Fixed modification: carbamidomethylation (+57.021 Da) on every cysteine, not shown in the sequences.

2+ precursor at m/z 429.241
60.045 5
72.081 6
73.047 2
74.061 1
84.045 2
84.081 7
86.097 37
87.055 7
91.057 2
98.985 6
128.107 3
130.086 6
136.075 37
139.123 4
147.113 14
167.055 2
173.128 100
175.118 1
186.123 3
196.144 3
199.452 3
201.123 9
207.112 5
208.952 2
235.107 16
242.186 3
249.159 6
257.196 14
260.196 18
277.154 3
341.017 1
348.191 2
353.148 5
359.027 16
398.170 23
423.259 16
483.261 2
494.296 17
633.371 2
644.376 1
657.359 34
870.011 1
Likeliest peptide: SLYAYLK
ID confidence: 0.99
Modified residues: none
Formula: C42H64N8O11
Theoretical neutral mass: 856.4695 Da
Backbone bonds with an ion: 5 of 6
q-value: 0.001
Residues whose order the peaks leave open: S1-L2
Interpreted peaks:
  147.113 y1+
  260.196 y2+
  423.259 y3+
  494.296 y4+
  657.359 y5+
  201.123 b2+
  130.086 y1-NH3+
  242.186 y2-H2O+
  60.045 a1+
  173.128 a2+
  207.112 YA-CO internal
  235.107 YA internal
  249.159 LY-CO internal
  277.154 LY internal
  348.191 LYA internal
  398.170 YAY internal
  84.081 immonium K-NH3
  86.097 immonium L/I
  136.075 immonium Y

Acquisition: Material from Schistosoma mansoni was analysed. Conditions of this sample: material: esophageal fragment of adult worm; time: adult, 45 days after mouse infection. Protein cleavage by trypsin. Data acquired on Q Exactive HF.